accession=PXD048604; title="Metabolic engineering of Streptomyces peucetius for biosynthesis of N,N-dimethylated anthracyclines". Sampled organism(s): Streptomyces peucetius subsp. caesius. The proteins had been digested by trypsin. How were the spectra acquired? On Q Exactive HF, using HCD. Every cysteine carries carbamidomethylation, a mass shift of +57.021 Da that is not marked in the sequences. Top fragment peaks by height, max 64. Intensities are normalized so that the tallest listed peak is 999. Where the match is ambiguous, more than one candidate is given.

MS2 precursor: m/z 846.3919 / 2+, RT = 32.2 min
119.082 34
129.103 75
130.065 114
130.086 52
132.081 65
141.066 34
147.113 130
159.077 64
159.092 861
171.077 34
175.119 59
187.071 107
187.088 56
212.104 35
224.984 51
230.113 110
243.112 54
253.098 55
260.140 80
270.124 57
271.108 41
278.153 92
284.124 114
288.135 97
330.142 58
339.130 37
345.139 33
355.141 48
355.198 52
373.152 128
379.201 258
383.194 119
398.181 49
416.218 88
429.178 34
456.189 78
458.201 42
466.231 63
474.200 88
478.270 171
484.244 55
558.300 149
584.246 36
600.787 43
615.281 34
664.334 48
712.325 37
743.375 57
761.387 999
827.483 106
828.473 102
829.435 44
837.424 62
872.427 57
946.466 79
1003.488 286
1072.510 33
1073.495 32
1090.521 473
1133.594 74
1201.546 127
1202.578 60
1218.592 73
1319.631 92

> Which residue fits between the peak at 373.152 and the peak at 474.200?
The two peaks differ by 101.048; this matches threonine (T), residue mass 101.048.

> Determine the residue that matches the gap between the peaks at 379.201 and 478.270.
The gap comes to 99.069. The residue that fits is valine (V), residue mass 99.068.

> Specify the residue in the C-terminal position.
Lysine (K)

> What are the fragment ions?
129.103 (y1-H2O), 130.086 (y1-NH3), 147.113 (y1), 159.077 (a2), 159.092 (W immonium), 187.071 (b2), 212.104 (int(TQ-H2O)), 230.113 (int(TQ)), 260.140 (int(WT-CO)), 270.124 (int(WT-H2O)), 278.153 (y2), 284.124 (int(PGE)), 288.135 (int(WT)), 330.142 (int(QSGG)), 355.141 (b3-H2O), 373.152 (b3), 379.201 (y3), 383.194 (int(PGEV)), 456.189 (b4-H2O), 474.200 (b4), 478.270 (y4), 484.244 (int(PGEVT)), 584.246 (b5-H2O), 600.787 (y12-H2O 2+), 615.281 (int(PGEVTM)), 664.334 (y6), 743.375 (y7-H2O), 761.387 (y7), 872.427 (y8-NH3), 946.466 (y9), 1003.488 (y10), 1072.510 (y11-H2O), 1073.495 (y11-NH3), 1090.521 (y11), 1201.546 (y12-NH3), 1319.631 (y13)

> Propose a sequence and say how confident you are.
GEWTQSGGQPGEVTMK (prob. 0.99)

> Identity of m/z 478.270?
The identity of the m/z 478.270 peak is y4: the last 4 residues (VTMK), charge 1+.

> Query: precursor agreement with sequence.
The error is +4.2 ppm, given a calculated m/z of 846.3883.

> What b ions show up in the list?
b2, b3 and b4.